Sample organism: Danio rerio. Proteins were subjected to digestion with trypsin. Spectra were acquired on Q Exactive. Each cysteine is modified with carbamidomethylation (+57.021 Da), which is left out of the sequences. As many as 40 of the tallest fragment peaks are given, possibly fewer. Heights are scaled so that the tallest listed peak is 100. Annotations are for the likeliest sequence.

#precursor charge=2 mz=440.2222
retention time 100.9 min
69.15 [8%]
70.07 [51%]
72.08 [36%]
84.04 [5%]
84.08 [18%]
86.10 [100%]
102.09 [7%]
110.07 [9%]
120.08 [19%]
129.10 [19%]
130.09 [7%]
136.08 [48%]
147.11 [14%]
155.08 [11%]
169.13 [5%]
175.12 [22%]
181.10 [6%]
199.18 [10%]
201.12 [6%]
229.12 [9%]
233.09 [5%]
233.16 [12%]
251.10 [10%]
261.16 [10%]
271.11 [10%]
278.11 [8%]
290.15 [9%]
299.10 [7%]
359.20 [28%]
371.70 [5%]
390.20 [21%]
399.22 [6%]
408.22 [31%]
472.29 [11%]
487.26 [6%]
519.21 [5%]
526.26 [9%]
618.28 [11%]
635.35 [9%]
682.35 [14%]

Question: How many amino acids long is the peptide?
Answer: Its length is 7 residues.

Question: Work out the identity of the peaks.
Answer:
- 175.12: y1
- 359.20: y3
- 472.29: y4
- 635.35: y5
- 181.10: b2-CH4SO
- 408.22: prec-CH4SO++
- 70.07: imm(P)
- 86.10: imm(L/I)
- 136.08: imm(Y)

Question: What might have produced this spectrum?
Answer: M[Oxidation]PYIPSR - secure, 98%